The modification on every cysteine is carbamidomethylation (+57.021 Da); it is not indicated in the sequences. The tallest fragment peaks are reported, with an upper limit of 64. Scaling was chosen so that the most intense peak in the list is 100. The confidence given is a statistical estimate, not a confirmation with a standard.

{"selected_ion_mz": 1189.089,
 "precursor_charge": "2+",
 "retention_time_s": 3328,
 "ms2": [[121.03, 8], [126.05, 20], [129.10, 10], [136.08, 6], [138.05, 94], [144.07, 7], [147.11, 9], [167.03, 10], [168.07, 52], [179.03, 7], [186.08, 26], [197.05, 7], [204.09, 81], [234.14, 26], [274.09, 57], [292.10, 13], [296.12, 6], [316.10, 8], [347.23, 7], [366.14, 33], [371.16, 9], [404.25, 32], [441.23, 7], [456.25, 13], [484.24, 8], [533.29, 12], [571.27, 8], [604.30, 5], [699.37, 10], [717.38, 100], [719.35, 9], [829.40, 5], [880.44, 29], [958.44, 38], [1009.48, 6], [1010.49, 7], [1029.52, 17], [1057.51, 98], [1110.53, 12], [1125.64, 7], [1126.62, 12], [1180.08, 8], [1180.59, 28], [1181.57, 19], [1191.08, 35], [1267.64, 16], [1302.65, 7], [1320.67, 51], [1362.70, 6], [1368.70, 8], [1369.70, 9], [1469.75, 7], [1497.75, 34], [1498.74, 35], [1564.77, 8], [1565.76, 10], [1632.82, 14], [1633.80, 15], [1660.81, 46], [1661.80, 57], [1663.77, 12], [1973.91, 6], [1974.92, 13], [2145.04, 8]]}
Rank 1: RAEVVCNEVPLTEYPSEGLSK
Confidence: 99%
Alternative assignments: none in contention
Elemental formula: C102H165N27O36S
Monoisotopic mass: 2376.1631 Da
Matched intensity: 53%
Backbone bonds with an ion: 12 of 20
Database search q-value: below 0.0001
Protein: LRRCT domain-containing protein (LOC127367924, A0A8C4H426)
Protein positions: 32-52
Protein's organism: Dicentrarchus labrax
Stretches of unproven order: R1-N7, P10-L11, P15-S16
Identified fragments:
129.10 → y_1-H2O
136.08 → imm Y
147.11 → y_1
234.14 → y_2
347.23 → y_3
371.16 → int PSEG
404.25 → y_4
441.23 → int PLTE
484.24 → int PSEGL
533.29 → y_5
571.27 → int PSEGLS
604.30 → int PLTEY
699.37 → y_7-H2O
717.38 → y_7
829.40 → b_7
880.44 → y_8
958.44 → b_8
1009.48 → y_9
1010.49 → y_9 iso1
1029.52 → a_9
1057.51 → b_9
1110.53 → y_10
1180.08 → precursor-H2O 2+
1180.59 → precursor-NH3 2+
1267.64 → b_11
1302.65 → y_12-H2O
1320.67 → y_12
1368.70 → b_12
1369.70 → b_12 iso1
1469.75 → a_13
1497.75 → b_13
1498.74 → b_13 iso1
1660.81 → b_14
1973.91 → b_17
1974.92 → b_17 iso1

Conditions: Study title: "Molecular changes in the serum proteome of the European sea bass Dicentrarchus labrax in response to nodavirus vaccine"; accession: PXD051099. Sample: Dicentrarchus labrax. Sample conditions: material: blood serum. Digestion of the proteins employed trypsin. The experiment used Orbitrap Exploris 480 as its mass spectrometer.